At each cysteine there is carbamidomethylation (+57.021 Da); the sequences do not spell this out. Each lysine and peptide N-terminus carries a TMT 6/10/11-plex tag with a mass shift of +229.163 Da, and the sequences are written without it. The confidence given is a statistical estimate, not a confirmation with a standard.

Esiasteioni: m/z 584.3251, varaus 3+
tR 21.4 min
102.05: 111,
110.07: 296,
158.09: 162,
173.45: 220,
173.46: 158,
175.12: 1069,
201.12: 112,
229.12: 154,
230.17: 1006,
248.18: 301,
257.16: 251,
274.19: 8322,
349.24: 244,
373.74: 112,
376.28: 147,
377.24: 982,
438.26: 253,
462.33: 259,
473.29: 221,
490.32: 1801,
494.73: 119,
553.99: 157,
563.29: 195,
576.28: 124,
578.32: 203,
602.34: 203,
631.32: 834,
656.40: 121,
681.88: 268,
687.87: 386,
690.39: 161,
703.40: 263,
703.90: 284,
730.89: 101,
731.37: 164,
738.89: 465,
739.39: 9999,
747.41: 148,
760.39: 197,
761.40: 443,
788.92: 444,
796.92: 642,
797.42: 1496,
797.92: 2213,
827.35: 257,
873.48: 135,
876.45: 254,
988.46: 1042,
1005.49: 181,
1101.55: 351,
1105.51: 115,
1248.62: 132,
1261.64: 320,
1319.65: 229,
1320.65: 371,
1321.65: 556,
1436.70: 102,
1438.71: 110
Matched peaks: b8++ = 739.39, y2 = 274.19, b2 = 490.32, y1 = 175.12, internal PCEEKD = 988.46, cleaved tag = 230.17, b1 = 377.24, y8++ = 631.32, b9++ = 788.92, y9++ = 687.87, y8 = 1261.64, b7++ = 681.88, a2 = 462.33, b5 = 876.45, y5++ = 438.26, y2-NH3 = 257.16, a1 = 349.24, internal KD = 473.29, p-H2O+++ = 578.32, internal EKD = 602.34, b6 = 1005.49, internal EEKD = 731.37, y1-NH3 = 158.09, b4 = 747.41, y4++ = 373.74, immonium E = 102.05
Candidates: {"FLPCEEKDVR": "99%"}
Molecular formula: C72[13C]8H129N17[15N]2O22S
Calculated mass: 1749.9489 Da
Precursor error: +2.6 ppm
Intensity explained: 73%
From protein: Disintegrin and metalloproteinase domain-containing protein 7 (ADAM7, Q9H2U9)
Protein positions: 546-555
Organism: Homo sapiens
Precursor neutral mass: 1749.953 Da
Residues whose order the peaks leave open: P3-C4

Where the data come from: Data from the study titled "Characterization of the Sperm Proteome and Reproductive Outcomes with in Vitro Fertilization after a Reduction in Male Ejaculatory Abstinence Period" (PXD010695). Species: Homo sapiens. Recorded for this sample: material: sperm from semen; clinical group: normal. Proteolysis: trypsin. Acquisition: HCD on Orbitrap Fusion.